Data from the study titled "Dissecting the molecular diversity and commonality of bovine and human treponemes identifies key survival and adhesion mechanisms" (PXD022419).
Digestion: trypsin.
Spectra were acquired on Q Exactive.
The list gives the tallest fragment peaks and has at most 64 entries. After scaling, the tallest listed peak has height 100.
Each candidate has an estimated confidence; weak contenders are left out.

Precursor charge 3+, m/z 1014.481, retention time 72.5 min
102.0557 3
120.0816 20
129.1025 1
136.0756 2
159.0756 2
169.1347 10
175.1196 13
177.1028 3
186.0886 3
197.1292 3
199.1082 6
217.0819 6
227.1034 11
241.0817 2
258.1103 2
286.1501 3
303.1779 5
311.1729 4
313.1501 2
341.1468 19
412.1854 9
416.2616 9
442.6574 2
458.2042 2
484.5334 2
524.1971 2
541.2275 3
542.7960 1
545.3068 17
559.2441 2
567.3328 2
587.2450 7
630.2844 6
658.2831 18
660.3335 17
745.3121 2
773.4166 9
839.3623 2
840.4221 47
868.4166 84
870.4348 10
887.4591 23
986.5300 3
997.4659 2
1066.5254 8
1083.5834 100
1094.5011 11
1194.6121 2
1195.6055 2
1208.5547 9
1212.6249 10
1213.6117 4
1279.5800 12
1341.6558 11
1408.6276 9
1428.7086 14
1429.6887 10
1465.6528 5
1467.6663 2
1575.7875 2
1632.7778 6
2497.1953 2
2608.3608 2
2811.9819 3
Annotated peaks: y1 +R at 175.1196 | y2 +Q at 303.1779 | y3 +L at 416.2616 | y4 +E at 545.3068 | y5 +D at 660.3335 | y6 +I at 773.4166 | y9^2 +PVD at 542.7960 | y10 +E at 1213.6117 | y12 +SE at 1429.6887 | b4 at 458.2042 | b5 +E at 587.2450 | b6 +A at 658.2831 | b8 +PL at 868.4166 | b10 +PE at 1094.5011 | b11 +N at 1208.5547 | b12 +A at 1279.5800 | b13 +E at 1408.6276 | b14 +G at 1465.6528 | y2-NH3 at 286.1501 | y7-H2O at 870.4348 | y10-H2O at 1195.6055 | a2 at 159.0756 | a6 at 630.2844 | a8 at 840.4221 | a10 at 1066.5254 | int. PV-CO at 169.1347 | int. NA at 186.0886 | int. PV at 197.1292 | int. PE-CO at 199.1082 | int. SE at 217.0819 | int. PE at 227.1034 | int. AEG at 258.1103 | int. PEN at 341.1468 | int. PENA at 412.1854 | int. PENAE at 541.2275 | imm E at 102.0557 | imm F at 120.0816
Call: DADREAPLPENAEGFSEEPVDIDELQR
Match probability: 0.90
Mods: none; Chemical formula: C128H197N35O51; Monoisotopic mass: 3040.3898 Da; Share of listed intensity explained: 66%; Bonds covered: 18 of 26; Protein match: Treponemal membrane protein A (HMPREF9195_01440, A0AA87NPU8); Measured neutral mass: 3040.421 Da